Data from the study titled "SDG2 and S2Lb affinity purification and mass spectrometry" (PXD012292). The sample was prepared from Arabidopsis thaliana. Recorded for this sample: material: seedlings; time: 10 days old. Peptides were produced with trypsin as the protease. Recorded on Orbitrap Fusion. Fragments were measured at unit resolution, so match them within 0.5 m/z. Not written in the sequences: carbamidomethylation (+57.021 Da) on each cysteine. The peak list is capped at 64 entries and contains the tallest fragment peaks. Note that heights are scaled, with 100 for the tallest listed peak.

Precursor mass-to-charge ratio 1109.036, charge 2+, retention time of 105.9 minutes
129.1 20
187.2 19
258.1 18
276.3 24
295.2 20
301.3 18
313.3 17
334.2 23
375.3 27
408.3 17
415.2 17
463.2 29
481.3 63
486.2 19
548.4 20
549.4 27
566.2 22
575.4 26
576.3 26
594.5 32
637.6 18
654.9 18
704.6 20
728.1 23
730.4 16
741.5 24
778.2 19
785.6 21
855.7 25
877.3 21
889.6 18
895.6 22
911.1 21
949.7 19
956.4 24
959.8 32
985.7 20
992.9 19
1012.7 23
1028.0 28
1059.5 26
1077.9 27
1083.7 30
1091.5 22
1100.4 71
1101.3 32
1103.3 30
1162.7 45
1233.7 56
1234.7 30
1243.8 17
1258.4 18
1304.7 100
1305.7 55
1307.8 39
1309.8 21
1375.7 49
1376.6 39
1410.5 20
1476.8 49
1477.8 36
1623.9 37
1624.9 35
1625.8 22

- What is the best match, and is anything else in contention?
  1. SVFM[+15.9949]IFTAAADDEVESIVEK | 0.99

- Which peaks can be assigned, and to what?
  y2: 276.3
y3: 375.3
y5: 575.4
y6: 704.6
y10: 1162.7
y11: 1233.7
y12: 1304.7
y13: 1375.7
y14: 1476.8
y15: 1623.9
b2: 187.2
b3: 334.2
b4: 481.3
b5: 594.5
b6: 741.5
y1-H2O: 129.1
y7-H2O: 785.6
b4-H2O: 463.2
b5-H2O: 576.3
b8-H2O: 895.6
prec-H2O 2+: 1100.4
y11 13C: 1234.7
y12 13C: 1305.7
y13 13C: 1376.6
y14 13C: 1477.8
y15 13C: 1624.9

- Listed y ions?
  y2, y3, y5, y6, y10, y11, y12, y13, y14 and y15.

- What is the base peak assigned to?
  The annotation at m/z 1304.7 is y12, which stands for the last 12 residues (AADDEVESIVEK), charge 1+.